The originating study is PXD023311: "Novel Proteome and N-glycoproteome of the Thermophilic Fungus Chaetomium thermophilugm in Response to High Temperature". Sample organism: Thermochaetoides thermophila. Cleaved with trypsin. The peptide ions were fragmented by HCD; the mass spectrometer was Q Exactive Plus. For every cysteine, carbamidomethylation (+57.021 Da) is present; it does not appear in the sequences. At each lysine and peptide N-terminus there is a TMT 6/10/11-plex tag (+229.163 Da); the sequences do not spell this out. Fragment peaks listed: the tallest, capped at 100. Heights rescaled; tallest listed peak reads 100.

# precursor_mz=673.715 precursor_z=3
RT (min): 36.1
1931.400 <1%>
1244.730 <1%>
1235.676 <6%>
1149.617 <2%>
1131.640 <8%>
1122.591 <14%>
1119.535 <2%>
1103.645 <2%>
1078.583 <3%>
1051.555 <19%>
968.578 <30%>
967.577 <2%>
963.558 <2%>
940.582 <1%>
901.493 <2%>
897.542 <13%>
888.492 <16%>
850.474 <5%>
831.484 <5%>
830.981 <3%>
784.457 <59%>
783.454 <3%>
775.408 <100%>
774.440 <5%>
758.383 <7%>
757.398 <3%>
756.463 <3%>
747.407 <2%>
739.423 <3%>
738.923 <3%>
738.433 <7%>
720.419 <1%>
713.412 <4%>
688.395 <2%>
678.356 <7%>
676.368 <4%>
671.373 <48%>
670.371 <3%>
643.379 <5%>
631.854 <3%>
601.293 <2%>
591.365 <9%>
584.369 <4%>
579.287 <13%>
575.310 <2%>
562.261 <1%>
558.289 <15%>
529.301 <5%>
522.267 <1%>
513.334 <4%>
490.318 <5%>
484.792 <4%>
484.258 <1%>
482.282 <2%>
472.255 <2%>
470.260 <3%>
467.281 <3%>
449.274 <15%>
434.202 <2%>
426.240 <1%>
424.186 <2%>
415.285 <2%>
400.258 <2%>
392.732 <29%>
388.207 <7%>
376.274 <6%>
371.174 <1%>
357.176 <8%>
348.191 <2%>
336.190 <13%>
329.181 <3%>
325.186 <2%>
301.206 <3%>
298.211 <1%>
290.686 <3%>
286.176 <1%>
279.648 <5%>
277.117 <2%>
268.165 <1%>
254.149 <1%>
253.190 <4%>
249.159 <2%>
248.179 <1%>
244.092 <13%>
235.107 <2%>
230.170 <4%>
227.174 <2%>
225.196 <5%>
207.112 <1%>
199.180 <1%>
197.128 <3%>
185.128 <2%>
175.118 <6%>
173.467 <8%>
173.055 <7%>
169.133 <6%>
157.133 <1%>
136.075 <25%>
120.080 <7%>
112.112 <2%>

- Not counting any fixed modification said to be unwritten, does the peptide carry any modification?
  No modifications to list.

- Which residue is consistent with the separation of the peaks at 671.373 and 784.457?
  The difference is 113.084, which corresponds to leucine or isoleucine (L/I), residue mass 113.084.

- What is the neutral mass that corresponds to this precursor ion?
  Evaluating 3 × (m/z − 1.00728) gives 2018.123 Da.

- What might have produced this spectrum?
  APCLLLAYLPVGAFER
ID confidence: 0.99

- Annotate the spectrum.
  120.080 [imm F] | 136.075 [imm Y] | 157.133 [int(LA-CO)] | 169.133 [int(PV-CO)] | 175.118 [y1] | 185.128 [int(LA)] | 197.128 [int(PV)] | 199.180 [int(LL-CO)] | 207.112 [int(AY-CO)] | 227.174 [int(LL)] | 230.170 [cleaved tag] | 235.107 [int(AY)] | 254.149 [int(PVG)] | 277.117 [int(FE)] | 298.211 [int(LLA)] | 301.206 [b1] | 325.186 [int(PVGA)] | 348.191 [int(LAY)] | 371.174 [int(PCL)] | 388.207 [y7 2+] | 434.202 [y3-NH3] | 472.255 [int(PVGAF)] | 484.258 [int(PCLL)] | 522.267 [y4] | 558.289 [b3] | 562.261 [y5-NH3] | 579.287 [y5] | 601.293 [int(PVGAFE)] | 643.379 [a4] | 671.373 [b4] | 678.356 [y6] | 756.463 [a5] | 757.398 [y7-H2O] | 758.383 [y7-NH3] | 775.408 [y7] | 784.457 [b5] | 888.492 [y8] | 897.542 [b6] | 940.582 [a7] | 968.578 [b7] | 1051.555 [y9] | 1103.645 [a8] | 1122.591 [y10] | 1131.640 [b8] | 1235.676 [y11] | 1244.730 [b9]

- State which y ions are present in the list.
  y1, y4, y5, y6, y7, y8, y9, y10 and y11.

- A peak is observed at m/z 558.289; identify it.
  Ion: b3. m/z: 558.289. Corresponds to the first 3 residues (APC), charge 1+.

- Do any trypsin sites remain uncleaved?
  No missed cleavages.